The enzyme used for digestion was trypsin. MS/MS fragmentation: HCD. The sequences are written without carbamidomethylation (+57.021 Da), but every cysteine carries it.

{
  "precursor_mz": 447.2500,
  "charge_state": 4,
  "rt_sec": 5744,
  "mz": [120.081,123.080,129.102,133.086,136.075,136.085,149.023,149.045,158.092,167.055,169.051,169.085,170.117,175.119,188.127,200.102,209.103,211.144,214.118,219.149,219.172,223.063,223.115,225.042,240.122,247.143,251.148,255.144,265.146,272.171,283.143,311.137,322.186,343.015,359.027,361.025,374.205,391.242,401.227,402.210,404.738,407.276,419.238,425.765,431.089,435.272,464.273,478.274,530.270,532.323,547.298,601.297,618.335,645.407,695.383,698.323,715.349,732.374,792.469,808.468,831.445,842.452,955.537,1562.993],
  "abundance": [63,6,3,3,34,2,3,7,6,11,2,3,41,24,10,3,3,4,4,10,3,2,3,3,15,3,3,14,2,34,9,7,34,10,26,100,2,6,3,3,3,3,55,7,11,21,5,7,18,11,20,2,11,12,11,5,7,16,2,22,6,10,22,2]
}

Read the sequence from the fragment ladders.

A neutral mass of 1784.971 Da follows from the precursor at m/z 447.2500 with charge 4+.

Beginning at water plus a proton (19.018), read the y ions from the C-terminus:
y1 175.119: +156.101 = R
y2 272.171: +97.052 = P
y3 419.238: +147.067 = F
y4 547.298: +128.060 = Q
y5 618.335: +71.037 = A
y6 732.374: +114.039 = N
y7 831.445: +99.071 = V
Step from the last y ion to MH+: 954.53 = unidentified residues

We read the b series from the N-terminus, starting from a proton (1.007):
b ion 322.186: +321.179 = unidentified residues
b ion 435.272: +113.086 = L/I
b ion 532.323: +97.051 = P
b ion 645.407: +113.084 = L/I
b ion 808.468: +163.061 = Y
b ion 955.537: +147.069 = F

From these steps alone: <321.179>LPLYFVNAQFPR. L is written for L/I.

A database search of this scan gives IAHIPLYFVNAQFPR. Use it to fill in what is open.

321.179 = IAH (calculated 321.180)
Its calculated mass is 1784.973 Da, and the precursor gives 1784.971.

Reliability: confident
Peak identities:
| m/z | ion |
|---|---|
| 120.081 | imm(F) |
| 136.075 | imm(Y) |
| 158.092 | y_1-NH3+ |
| 175.119 | y_1+ |
| 200.102 | AQ internal |
| 209.103 | AH internal |
| 211.144 | IP internal |
| 214.118 | VN internal |
| 219.149 | FV-CO internal |
| 247.143 | FV internal |
| 251.148 | HI internal |
| 255.144 | y_2-NH3+ |
| 272.171 | y_2+ |
| 283.143 | YF-CO internal |
| 311.137 | YF internal |
| 322.186 | b_3+ |
| 374.205 | PLY internal |
| 401.227 | y_3-H2O+ |
| 402.210 | y_3-NH3+ |
| 404.738 | b_7++ |
| 407.276 | a_4+ |
| 419.238 | y_3+ |
| 435.272 | b_4+ |
| 478.274 | b_8++ |
| 530.270 | y_4-NH3+ |
| 532.323 | b_5+ |
| 547.298 | y_4+ |
| 618.335 | y_5+ |
| 645.407 | b_6+ |
| 715.349 | y_6-NH3+ |
| 732.374 | y_6+ |
| 808.468 | b_7+ |
| 831.445 | y_7+ |
| 955.537 | b_8+ |